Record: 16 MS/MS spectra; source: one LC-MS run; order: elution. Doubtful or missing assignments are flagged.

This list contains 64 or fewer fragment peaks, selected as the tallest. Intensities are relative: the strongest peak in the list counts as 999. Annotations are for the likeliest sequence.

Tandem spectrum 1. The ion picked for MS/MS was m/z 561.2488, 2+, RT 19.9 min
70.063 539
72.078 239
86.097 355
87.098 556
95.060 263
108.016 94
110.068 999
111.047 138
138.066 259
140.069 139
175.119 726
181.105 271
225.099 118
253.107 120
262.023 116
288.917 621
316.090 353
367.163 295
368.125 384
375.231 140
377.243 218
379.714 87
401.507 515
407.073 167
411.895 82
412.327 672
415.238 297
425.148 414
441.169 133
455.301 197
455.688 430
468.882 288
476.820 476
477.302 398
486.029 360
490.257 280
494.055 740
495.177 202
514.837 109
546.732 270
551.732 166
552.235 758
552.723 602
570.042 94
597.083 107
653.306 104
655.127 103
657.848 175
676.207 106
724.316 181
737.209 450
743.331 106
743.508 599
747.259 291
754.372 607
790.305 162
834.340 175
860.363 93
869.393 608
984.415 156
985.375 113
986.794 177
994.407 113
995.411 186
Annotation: 86.097: L/I immonium | 110.068: H immonium | 175.119: y(1) | 225.099: a(2) | 368.125: b(3) | 375.231: y(3) | 490.257: y(4) | 552.235: precursor-H2O^2+ | 552.723: precursor-NH3^2+ | 747.259: b(6) | 754.372: y(6) | 869.393: y(7) | 984.415: y(8)
Best candidate: HDDTYDLSR (confident)
Modifications: none
Elemental formula: C46H68N14O19
From protein: Acetyl-CoA acetyltransferase (yqeF, I3RAB8)
Residues: 168-176
Species: Haloferax mediterranei

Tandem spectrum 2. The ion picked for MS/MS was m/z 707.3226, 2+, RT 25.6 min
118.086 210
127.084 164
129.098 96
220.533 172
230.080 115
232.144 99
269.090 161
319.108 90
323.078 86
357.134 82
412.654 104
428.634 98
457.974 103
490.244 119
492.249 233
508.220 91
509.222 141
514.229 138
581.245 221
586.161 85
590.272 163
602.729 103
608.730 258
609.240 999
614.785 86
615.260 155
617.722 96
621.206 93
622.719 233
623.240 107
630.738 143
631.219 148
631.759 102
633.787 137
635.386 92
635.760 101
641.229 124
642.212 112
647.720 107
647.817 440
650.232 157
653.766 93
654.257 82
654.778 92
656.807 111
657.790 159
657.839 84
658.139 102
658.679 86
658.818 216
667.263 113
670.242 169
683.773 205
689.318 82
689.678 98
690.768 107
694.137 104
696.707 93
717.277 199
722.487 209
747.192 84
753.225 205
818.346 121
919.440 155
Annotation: 232.144: y(2) | 615.260: y(10)^2+ | 689.318: y(6)
Best candidate: LAYM(ox)TEEAQEGR (probable)
Modifications: oxidation on M4
Elemental formula: C58H92N16O23S
From protein: 1,4-dihydroxy-2-naphthoyl-CoA synthase (menB, I3R4S7)
Residues: 276-287
Species: Haloferax mediterranei

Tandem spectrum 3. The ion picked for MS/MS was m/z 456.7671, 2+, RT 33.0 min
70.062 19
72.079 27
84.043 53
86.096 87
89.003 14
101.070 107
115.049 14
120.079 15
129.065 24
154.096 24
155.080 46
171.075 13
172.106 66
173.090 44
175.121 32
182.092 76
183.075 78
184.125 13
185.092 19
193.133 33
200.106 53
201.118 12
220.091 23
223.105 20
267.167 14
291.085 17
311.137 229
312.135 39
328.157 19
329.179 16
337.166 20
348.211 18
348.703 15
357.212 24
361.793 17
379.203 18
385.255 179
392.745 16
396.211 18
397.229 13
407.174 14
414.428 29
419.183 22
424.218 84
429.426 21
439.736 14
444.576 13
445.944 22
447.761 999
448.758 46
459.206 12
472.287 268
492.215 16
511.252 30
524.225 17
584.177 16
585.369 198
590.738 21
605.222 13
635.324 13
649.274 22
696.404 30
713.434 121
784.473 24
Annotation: 70.062: P immonium | 84.043: Q-NH3 immonium | 86.096: L/I immonium | 101.070: a(1) | 172.106: a(2) | 175.121: y(1) | 182.092: b(2)-H2O | 183.075: b(2)-NH3 | 185.092: internal-SP | 200.106: b(2) | 311.137: b(3)-NH3 | 328.157: b(3) | 348.211: y(6)-H2O^2+ | 348.703: y(6)-NH3^2+ | 357.212: y(6)^2+ | 385.255: y(3) | 392.745: y(7)^2+ | 424.218: b(4)-NH3 | 447.761: precursor-H2O^2+ | 472.287: y(4) | 511.252: b(5)-NH3 | 585.369: y(5) | 696.404: y(6)-NH3 | 713.434: y(6) | 784.473: y(7)
Best candidate: QAQLSPLR (confident)
Modifications: none
Elemental formula: C39H69N13O12

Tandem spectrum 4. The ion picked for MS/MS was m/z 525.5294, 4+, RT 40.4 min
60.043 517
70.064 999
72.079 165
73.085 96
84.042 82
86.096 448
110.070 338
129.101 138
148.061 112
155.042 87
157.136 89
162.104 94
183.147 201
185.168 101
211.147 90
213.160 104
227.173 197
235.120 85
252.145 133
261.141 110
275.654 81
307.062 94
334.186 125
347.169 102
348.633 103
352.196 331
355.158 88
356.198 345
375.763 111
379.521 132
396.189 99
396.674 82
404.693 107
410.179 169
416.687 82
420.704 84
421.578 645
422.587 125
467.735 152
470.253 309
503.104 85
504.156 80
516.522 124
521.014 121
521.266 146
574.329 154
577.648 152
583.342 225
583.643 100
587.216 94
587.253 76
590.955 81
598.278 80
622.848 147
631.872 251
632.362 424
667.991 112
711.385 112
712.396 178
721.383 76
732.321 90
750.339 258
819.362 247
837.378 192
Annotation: 60.043: S immonium | 70.064: P immonium | 72.079: V immonium | 86.096: L/I immonium | 110.070: H immonium | 213.160: internal-IV | 227.173: internal-II | 235.120: internal-HP | 334.186: b(3)-H2O | 347.169: b(6)^2+ | 352.196: b(3) | 356.198: y(6)^2+ | 410.179: b(8)-H2O^2+ | 421.578: y(11)^3+ | 470.253: y(8)^2+ | 521.266: precursor-NH3^4+ | 574.329: y(5) | 583.342: y(10)^2+ | 622.848: y(11)-H2O^2+ | 631.872: y(11)^2+ | 711.385: y(6) | 732.321: b(7)-H2O | 750.339: b(7) | 819.362: b(8)-H2O | 837.378: b(8)
Best candidate: TLHPEDGSPIIVEHGDKVR (probable)
Modifications: none
Elemental formula: C91H147N27O30
From protein: Membrane protein (aniA, I3R6M2)
Residues: 259-277
Species: Haloferax mediterranei

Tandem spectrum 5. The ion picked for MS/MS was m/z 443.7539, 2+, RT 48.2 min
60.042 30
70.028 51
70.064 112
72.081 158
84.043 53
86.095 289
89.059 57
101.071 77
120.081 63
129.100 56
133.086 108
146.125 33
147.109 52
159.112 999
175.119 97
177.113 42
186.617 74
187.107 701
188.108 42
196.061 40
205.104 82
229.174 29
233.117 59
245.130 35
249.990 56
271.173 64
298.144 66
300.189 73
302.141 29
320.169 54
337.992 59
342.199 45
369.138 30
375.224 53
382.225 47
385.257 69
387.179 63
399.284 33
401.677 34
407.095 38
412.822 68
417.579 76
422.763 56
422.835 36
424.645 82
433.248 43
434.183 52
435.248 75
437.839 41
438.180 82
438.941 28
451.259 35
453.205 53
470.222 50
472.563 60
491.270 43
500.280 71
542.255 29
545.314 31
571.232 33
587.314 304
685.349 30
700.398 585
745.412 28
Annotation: 70.064: P immonium | 72.081: V immonium | 86.095: L/I immonium | 159.112: a(2) | 175.119: y(1) | 187.107: b(2) | 271.173: y(2)-NH3 | 300.189: b(3) | 385.257: y(3) | 500.280: y(4) | 587.314: y(5) | 700.398: y(6)
Best candidate: SVLSDPLR (confident)
Modifications: none
Elemental formula: C38H67N11O13
From protein: FAD-dependent oxidoreductase (crtI, I3R2P9)
Residues: 93-100
Species: Haloferax mediterranei

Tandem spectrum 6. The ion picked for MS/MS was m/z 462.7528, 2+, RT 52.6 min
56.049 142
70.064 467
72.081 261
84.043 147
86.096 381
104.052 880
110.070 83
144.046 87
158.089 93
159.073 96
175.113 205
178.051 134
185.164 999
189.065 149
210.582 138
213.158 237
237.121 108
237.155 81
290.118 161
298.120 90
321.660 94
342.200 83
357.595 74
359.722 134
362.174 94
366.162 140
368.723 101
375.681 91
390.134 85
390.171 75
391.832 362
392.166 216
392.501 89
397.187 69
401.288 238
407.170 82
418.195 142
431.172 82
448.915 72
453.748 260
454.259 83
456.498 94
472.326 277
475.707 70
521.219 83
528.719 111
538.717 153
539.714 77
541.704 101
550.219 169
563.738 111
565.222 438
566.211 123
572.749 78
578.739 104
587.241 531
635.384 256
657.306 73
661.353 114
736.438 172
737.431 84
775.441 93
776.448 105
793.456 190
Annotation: 86.096: L/I immonium | 104.052: M immonium | 290.118: b(3) | 359.722: y(6)-H2O^2+ | 368.723: y(6)^2+ | 401.288: y(3) | 453.748: precursor-H2O^2+ | 472.326: y(4) | 635.384: y(5) | 736.438: y(6) | 775.441: y(7)-H2O | 793.456: y(7)
Best candidate: MGTYALLR (confident)
Modifications: none
Elemental formula: C41H69N11O11S
From protein: NADH dehydrogenase, subunit M (Ubiquinone) (nuoM, I3R393)
Residues: 268-275
Species: Haloferax mediterranei

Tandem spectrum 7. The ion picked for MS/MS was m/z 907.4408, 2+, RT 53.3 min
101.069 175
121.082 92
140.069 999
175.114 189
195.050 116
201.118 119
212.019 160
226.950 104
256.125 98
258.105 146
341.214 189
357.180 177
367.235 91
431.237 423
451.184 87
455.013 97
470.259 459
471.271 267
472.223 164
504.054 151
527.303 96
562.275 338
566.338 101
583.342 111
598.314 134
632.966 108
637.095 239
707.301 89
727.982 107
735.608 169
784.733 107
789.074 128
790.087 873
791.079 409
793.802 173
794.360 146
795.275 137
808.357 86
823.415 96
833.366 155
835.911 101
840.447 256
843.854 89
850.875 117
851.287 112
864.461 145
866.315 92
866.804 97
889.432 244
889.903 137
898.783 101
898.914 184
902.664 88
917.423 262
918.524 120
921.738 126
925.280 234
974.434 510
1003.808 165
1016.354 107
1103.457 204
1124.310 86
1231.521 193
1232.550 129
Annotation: 341.214: b(3) | 431.237: y(3) | 470.259: b(4) | 562.275: y(4) | 583.342: b(5) | 794.360: y(13)^2+ | 823.415: b(7)-NH3 | 840.447: b(7) | 898.914: precursor-NH3^2+ | 917.423: y(7) | 974.434: y(8) | 1103.457: y(9) | 1231.521: y(10)
Best candidate: LINELQEGPEEMQQR (confident)
Modifications: none
Elemental formula: C75H124N22O28S
From protein: Elongation factor 2 (tef2, I3R1H0)
Residues: 153-167
Species: Haloferax mediterranei

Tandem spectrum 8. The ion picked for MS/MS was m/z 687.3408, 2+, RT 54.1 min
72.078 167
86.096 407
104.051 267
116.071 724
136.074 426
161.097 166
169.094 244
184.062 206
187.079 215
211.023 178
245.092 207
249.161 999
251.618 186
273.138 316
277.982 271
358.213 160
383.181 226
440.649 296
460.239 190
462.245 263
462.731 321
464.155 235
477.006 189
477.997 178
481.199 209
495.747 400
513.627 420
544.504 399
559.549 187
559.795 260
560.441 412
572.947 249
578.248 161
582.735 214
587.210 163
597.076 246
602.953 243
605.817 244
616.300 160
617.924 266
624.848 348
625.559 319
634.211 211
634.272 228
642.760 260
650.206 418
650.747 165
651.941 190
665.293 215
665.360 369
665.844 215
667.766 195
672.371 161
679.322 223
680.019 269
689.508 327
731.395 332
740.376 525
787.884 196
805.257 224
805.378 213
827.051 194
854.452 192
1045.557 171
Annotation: 86.096: L/I immonium | 136.074: Y immonium | 249.161: a(2) | 605.817: y(10)^2+ | 616.300: b(5)-H2O | 740.376: y(6)
Best candidate: YLDEIEGELHR (possible)

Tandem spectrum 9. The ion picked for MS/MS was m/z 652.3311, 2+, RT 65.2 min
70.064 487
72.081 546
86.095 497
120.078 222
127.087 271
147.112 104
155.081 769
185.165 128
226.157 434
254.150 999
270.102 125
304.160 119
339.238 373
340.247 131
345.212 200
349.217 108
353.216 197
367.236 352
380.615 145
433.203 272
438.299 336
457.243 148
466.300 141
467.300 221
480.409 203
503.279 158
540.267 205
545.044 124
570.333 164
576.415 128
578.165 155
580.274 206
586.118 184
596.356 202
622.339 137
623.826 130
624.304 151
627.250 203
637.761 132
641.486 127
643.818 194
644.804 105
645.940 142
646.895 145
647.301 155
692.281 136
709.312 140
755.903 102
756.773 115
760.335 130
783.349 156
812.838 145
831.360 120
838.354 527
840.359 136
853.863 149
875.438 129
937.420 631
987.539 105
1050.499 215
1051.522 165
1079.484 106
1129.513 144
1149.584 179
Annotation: 70.064: P immonium | 72.081: V immonium | 86.095: L/I immonium | 120.078: F immonium | 127.087: a(2) | 155.081: b(2) | 226.157: a(3) | 254.150: b(3) | 304.160: y(2) | 339.238: a(4) | 349.217: b(4)-H2O | 367.236: b(4) | 433.203: y(3) | 466.300: b(5) | 580.274: y(4) | 623.826: y(10)^2+ | 643.818: precursor-NH3^2+ | 692.281: y(5)-NH3 | 709.312: y(5) | 838.354: y(6) | 937.420: y(7) | 1050.499: y(8) | 1149.584: y(9)
Best candidate: GPVLVEEFEER (confident)
Modifications: none
Elemental formula: C58H90N14O20
From protein: Universal stress protein (uspA, I3R6M7)
Residues: 197-207
Species: Haloferax mediterranei

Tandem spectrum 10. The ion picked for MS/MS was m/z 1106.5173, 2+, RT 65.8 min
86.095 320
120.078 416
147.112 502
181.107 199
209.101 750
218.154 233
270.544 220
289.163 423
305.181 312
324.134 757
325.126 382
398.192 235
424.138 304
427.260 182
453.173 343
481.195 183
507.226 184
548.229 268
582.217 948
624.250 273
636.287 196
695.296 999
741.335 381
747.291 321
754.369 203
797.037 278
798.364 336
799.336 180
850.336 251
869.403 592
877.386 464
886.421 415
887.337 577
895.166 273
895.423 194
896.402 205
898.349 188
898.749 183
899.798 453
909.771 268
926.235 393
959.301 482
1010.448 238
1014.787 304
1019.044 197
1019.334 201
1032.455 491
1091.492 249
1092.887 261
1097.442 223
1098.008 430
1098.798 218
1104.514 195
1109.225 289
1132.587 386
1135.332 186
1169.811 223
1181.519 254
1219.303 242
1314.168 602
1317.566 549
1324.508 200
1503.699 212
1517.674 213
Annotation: 86.095: L/I immonium | 120.078: F immonium | 147.112: y(1) | 181.107: a(2) | 209.101: b(2) | 218.154: y(2) | 305.181: y(3) | 324.134: b(3) | 453.173: b(4) | 582.217: b(5) | 636.287: y(6)-H2O | 695.296: b(6) | 741.335: y(7) | 798.364: y(8) | 869.403: y(9) | 895.423: b(8) | 1010.448: b(9) | 1032.455: y(10) | 1091.492: b(10)-H2O | 1098.008: precursor-NH3^2+
Best candidate: HADEEITVDVAYAGSFSDSAK (probable)
Modifications: none
Elemental formula: C95H142N24O37
From protein: ABC transporter (HFX_1477, I3R4M5)
Residues: 220-240
Species: Haloferax mediterranei

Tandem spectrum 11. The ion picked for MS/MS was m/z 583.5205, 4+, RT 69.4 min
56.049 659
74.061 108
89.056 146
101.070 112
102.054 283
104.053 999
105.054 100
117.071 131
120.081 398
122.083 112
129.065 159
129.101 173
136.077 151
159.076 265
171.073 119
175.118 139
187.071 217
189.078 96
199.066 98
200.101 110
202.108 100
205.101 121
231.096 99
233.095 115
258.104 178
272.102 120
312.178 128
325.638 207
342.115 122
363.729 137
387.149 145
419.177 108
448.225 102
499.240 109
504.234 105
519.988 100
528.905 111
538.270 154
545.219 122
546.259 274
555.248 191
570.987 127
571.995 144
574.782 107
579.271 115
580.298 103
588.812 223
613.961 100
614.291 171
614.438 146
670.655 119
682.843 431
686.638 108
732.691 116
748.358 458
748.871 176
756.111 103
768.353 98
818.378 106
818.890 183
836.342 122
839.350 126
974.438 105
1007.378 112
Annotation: 74.061: T immonium | 101.070: a(2) | 102.054: E immonium | 104.053: M immonium | 120.081: F immonium | 129.065: b(2) | 136.077: Y immonium | 159.076: internal-GT | 175.118: y(1) | 187.071: internal-GE | 205.101: internal-TM-CO | 233.095: internal-TM | 258.104: b(3) | 312.178: y(2) | 387.149: b(4) | 499.240: y(12)^3+ | 538.270: y(4) | 579.271: precursor-NH3^4+ | 580.298: y(9)-NH3^2+ | 588.812: y(9)^2+ | 682.843: y(11)^2+ | 748.358: y(12)^2+ | 818.378: y(14)-H2O^2+ | 818.890: y(14)-NH3^2+ | 836.342: b(9)
Best candidate: AGEESGFGTMGMFYTVKPEHR (probable)
Modifications: none
Elemental formula: C102H151N27O32S2
From protein: Heme-binding protein (HFX_1953, I3R5Y9)
Residues: 414-434
Species: Haloferax mediterranei

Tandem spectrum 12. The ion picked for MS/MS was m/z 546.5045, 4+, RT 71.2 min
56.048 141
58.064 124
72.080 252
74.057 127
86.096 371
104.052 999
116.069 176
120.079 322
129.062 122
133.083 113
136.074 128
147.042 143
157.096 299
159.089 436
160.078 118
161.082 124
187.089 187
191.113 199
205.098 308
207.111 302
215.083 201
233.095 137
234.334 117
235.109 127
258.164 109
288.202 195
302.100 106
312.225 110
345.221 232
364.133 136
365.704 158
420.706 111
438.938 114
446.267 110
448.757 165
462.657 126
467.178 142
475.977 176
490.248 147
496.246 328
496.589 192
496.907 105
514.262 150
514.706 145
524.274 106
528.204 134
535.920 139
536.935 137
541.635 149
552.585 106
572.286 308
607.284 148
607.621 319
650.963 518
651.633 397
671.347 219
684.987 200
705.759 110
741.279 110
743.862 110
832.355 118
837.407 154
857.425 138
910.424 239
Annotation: 86.096: L/I immonium | 104.052: M immonium | 120.079: F immonium | 205.098: a(2) | 215.083: b(2)-H2O | 233.095: b(2) | 345.221: y(3) | 364.133: b(3) | 365.704: y(6)^2+ | 446.267: y(4) | 496.246: y(12)^3+ | 607.284: y(15)^3+ | 607.621: y(15)^3+ isotope | 650.963: y(16)^3+ | 743.862: y(12)^2+ | 910.424: y(15)^2+
Best candidate: MTMFADMRPNEEFHTLGR (probable)
Modifications: none
Elemental formula: C93H143N27O28S3
From protein: Alkylhydroperoxidase (HFX_1239, I3R3Z2)
Residues: 171-188
Species: Haloferax mediterranei

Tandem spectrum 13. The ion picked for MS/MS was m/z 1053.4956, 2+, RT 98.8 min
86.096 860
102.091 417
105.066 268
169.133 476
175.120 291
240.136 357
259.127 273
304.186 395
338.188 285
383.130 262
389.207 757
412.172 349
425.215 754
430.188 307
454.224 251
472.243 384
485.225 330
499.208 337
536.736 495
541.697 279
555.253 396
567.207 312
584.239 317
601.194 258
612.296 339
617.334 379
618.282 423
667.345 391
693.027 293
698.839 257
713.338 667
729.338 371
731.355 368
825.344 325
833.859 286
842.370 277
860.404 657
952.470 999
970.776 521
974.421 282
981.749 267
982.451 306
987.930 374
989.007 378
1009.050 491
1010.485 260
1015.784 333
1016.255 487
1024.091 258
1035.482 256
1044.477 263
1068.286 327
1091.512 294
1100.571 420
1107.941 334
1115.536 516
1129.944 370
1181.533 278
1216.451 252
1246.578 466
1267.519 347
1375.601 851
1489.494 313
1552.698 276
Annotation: 86.096: L/I immonium | 175.120: y(1) | 338.188: y(2) | 389.207: b(4) | 425.215: y(3) | 618.282: b(6) | 667.345: y(5) | 713.338: b(7)-H2O | 731.355: b(7) | 860.404: b(8) | 952.470: y(8) | 974.421: b(9)-NH3 | 1044.477: precursor-H2O^2+ | 1115.536: y(9) | 1246.578: y(10) | 1375.601: y(11) | 1552.698: b(14)
Best candidate: TSLSNDLEMYGDIIESYR (confident)
Modifications: none
Elemental formula: C90H140N22O34S
From protein: DNA polymerase III subunit beta (dps, I3R581)
Residues: 116-133
Species: Haloferax mediterranei

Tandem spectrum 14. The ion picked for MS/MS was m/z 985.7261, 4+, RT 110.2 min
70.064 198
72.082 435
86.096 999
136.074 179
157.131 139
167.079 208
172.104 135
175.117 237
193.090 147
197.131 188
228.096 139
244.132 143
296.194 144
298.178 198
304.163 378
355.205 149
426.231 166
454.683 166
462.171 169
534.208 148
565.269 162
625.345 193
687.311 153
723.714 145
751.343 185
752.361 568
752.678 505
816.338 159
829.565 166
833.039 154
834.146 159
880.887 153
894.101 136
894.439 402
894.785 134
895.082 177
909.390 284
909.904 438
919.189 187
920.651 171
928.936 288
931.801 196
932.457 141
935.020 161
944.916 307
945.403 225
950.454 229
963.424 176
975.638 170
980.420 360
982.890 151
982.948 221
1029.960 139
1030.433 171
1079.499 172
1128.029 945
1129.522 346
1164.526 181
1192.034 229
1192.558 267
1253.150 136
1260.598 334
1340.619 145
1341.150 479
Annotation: 70.064: P immonium | 72.082: V immonium | 86.096: L/I immonium | 175.117: y(1) | 296.194: internal-PVV | 304.163: y(2) | 426.231: internal-PSLGA | 534.208: y(4) | 751.343: y(12)^2+ | 752.361: y(21)^3+ | 880.887: y(15)^2+ | 894.101: y(26)^3+ | 894.439: y(26)^3+ isotope | 909.390: y(16)^2+ | 931.801: y(27)^3+ | 944.916: y(17)^2+ | 980.420: y(8) | 1029.960: y(19)^2+ | 1030.433: b(11)-H2O | 1079.499: y(20)^2+ | 1128.029: y(21)^2+ | 1129.522: b(12)-H2O | 1192.034: y(23)^2+ | 1260.598: b(13) | 1340.619: y(26)^2+
Best candidate: AGPDTGSDLFSVLPSLGAPVVAAGGSDWVVHPPHDDDER (probable)
Modifications: none
Elemental formula: C173H259N47O59
From protein: SAM-dependent methyltransferase (HFX_1144, I3R3Q0)
Residues: 208-246
Species: Haloferax mediterranei

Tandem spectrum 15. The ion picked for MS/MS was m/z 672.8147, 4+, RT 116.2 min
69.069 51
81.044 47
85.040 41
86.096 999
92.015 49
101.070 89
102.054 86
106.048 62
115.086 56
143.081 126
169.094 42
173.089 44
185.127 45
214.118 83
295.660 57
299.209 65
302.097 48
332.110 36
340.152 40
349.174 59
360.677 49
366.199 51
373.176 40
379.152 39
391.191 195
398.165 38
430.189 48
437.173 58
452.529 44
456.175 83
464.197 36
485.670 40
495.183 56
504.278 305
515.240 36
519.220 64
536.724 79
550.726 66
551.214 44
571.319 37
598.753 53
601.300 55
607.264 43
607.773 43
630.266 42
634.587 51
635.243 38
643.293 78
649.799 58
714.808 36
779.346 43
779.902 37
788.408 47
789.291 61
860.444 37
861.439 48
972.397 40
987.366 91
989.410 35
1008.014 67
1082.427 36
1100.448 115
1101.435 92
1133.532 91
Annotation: 86.096: L/I immonium | 101.070: a(1) | 102.054: E immonium | 115.086: internal-AA-CO | 143.081: internal-AA | 185.127: internal-IA | 214.118: internal-AAA | 302.097: internal-ADD | 332.110: internal-ESD | 373.176: y(3)-H2O | 391.191: y(3) | 504.278: y(4) | 515.240: y(9)-NH3^2+ | 860.444: y(7) | 987.366: b(9) | 1082.427: b(10)-H2O | 1100.448: b(10) | 1133.532: y(10)
Best candidate: QDGQEQADDIIAAAESDAENILESR (probable)
Modifications: none
Elemental formula: C108H174N32O48
From protein: A-type ATP synthase subunit E (atpE, I3R1C8)
Residues: 23-47
Species: Haloferax mediterranei

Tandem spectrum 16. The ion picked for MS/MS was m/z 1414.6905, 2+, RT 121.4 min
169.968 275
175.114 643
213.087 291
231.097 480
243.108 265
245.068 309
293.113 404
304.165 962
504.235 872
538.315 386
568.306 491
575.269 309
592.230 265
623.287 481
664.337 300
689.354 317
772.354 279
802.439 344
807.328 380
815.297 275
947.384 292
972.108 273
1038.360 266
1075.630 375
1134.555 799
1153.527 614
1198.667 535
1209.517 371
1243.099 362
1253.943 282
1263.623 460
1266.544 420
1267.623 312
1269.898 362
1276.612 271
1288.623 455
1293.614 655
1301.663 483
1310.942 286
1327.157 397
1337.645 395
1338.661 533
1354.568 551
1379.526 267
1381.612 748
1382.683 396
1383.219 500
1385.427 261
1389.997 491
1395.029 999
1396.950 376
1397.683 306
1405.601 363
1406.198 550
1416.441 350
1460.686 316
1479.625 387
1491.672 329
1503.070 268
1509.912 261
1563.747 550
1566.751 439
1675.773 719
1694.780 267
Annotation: 175.114: y(1) | 304.165: y(2) | 504.235: y(4) | 575.269: y(5) | 1134.555: y(10) | 1153.527: b(10) | 1243.099: y(22)^2+ | 1263.623: y(11) | 1293.614: y(23)^2+ | 1337.645: b(12) | 1406.198: precursor-NH3^2+ | 1694.780: b(15)
Best candidate: LETVESELHDIAVEEGEFLLAAEER (probable)
Modifications: none
Elemental formula: C123H194N30O46
From protein: A-type ATP synthase subunit I (atpI, I3R1C6)
Residues: 233-257
Species: Haloferax mediterranei

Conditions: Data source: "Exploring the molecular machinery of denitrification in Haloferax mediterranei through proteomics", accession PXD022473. Source species: Haloferax mediterranei ATCC 33500. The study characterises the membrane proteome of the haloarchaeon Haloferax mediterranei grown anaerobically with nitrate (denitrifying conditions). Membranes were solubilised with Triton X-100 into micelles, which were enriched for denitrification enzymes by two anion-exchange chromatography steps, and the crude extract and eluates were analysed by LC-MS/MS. Proteolytic enzyme: trypsin. Precursors were fragmented using CID.